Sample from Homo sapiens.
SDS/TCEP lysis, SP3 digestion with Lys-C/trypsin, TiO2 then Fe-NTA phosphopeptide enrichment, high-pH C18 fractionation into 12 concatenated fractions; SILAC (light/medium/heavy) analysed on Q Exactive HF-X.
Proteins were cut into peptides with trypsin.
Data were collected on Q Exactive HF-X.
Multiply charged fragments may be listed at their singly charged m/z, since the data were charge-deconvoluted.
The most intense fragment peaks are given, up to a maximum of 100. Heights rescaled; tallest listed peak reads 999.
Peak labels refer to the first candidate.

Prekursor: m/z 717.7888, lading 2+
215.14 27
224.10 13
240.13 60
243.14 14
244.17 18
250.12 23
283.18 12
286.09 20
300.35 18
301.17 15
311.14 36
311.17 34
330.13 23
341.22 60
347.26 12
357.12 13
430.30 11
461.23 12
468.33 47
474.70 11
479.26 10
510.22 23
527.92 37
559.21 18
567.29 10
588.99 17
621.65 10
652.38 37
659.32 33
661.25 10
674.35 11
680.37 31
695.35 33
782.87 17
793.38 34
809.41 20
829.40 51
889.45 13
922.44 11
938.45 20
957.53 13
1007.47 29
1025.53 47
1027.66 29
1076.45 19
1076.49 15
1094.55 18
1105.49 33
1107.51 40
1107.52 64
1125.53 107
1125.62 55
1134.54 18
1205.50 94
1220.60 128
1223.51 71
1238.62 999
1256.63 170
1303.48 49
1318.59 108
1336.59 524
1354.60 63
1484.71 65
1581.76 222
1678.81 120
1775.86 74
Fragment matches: y6 = 680.37 | y7 +E = 809.41 | y8 +E = 938.45 | b2 +R[+6.0201]S[+79.9663] = 330.13 | b8(2+) = 559.21 | b10 +GE = 1303.48 | y2-H2O = 243.14 | y9-H3PO4 = 1007.47 | b7-H3PO4(2+) = 474.70 | b8-H3PO4(2+) = 510.22 | b9-H3PO4 = 1076.45 | b10-H3PO4 = 1205.50
Candidate: R[+6.0201]S[+79.9663]S[+79.9663]EER[+6.0201]EAGEI
Posterior probability: 90%
PTMs: a heavy SILAC label on R1, phosphorylation on S2, phosphorylation on S3 and a heavy SILAC label on R6
Mass error: +0.2 ppm
Backbone bonds with an ion: 6 of 10
Source protein: Putative RNA-binding protein Luc7-like 2 (LUC7L2, Q9Y383)
Residues: 382-392
Species: Homo sapiens
Neutral mass: 1433.563 Da
Order not shown by the fragments: R1-S2, R6-A8, G9-E10